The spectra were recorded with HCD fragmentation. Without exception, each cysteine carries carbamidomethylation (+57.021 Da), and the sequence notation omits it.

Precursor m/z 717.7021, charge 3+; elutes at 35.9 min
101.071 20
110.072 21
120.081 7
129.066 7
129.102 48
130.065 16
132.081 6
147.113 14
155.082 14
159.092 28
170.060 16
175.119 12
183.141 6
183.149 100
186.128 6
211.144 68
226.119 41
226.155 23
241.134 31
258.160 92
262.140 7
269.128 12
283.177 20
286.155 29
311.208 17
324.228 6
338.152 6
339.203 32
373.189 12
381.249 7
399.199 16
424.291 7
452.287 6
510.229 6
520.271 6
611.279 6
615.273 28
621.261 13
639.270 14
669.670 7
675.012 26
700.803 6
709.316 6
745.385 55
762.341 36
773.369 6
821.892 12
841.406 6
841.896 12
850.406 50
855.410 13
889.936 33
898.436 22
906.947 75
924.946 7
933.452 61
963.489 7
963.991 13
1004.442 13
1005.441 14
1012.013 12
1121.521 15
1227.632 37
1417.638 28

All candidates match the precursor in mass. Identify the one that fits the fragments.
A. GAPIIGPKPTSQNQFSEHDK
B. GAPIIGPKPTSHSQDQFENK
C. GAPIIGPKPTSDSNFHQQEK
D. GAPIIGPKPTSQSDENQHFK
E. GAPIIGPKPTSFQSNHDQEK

Candidate A, GAPIIGPKPTSQNQFSEHDK. Matching the b and y ions to the spectrum gives 18 for A, 13 for B, 13 for C, 14 for D and 13 for E.

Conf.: 99%
Assignments:
a2	101.071
H immonium	110.072
F immonium	120.081
b2	129.066
y1-H2O	129.102
y1	147.113
b3	226.119
y2	262.140
internal GPK	283.177
a4	311.208
internal PII	324.228
b4	339.203
internal PIIG	381.249
y3	399.199
a5	424.291
b5	452.287
y4-H2O	510.229
y5	615.273
y18 3+	675.012
y12-NH3 2+	700.803
y12 2+	709.316
y6	762.341
y13 2+	773.369
y14 2+	821.892
y15-H2O 2+	841.406
y15-NH3 2+	841.896
y15 2+	850.406
y16-NH3 2+	898.436
y16 2+	906.947
y17 2+	963.489
y17 2+ 13C	963.991
y8	1004.442
y8 13C	1005.441
y18 2+	1012.013
y12	1417.638